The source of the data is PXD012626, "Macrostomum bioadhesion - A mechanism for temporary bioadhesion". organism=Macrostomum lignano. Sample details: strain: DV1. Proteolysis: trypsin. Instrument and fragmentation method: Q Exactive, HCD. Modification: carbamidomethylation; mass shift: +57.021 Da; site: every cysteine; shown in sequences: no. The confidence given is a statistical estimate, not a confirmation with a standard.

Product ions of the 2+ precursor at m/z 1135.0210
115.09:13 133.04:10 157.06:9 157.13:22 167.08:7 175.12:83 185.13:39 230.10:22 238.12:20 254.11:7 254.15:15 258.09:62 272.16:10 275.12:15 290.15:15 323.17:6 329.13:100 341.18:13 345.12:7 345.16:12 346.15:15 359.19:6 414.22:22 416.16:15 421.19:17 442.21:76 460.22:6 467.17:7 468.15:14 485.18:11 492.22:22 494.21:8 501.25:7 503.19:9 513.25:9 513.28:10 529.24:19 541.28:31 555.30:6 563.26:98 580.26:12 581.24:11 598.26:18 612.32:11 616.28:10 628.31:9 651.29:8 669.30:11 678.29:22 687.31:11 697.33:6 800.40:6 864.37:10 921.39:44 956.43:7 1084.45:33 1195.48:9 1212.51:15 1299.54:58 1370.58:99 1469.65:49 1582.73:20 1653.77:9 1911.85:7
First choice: LASSPCALVASQYGWDAAMDR
Reliability: confident, 99%
Mods: only the fixed ones
Formula: C97H149N27O32S2
Precursor mass error: -1.3 ppm
Intensity explained: 80%
Cleavages seen: 18 of 20
Observed mass: 2268.027 Da
Stretches of unproven order: L1-A2, P5-C6
Matched peaks: {"int. PCA": 329.13, "y12": 1370.58, "y5": 563.26, "y1": 175.12, "int. PCAL": 442.21, "int. PC": 258.09, "y11": 1299.54, "y13": 1469.65, "y8": 921.39, "b2": 185.13, "y9": 1084.45, "int. PCALV": 541.28, "y6": 678.29, "int. PC-CO": 230.10, "a2": 157.13, "y4": 492.22, "y14": 1582.73, "b6-H2O": 598.26, "y3": 421.19, "b3-H2O": 254.15, "y10": 1212.51, "int. SPCA": 416.16, "y2": 290.15, "b4-H2O": 341.18, "int. CAL": 345.16, "b7": 687.31, "int. PCALVA": 612.32, "b7-H2O": 669.30, "imm. C(cam)": 133.04, "b3": 272.16, "b6": 616.28, "y7": 864.37, "y15": 1653.77, "y10-NH3": 1195.48, "int. SPC": 345.12, "b4": 359.19, "b8": 800.40}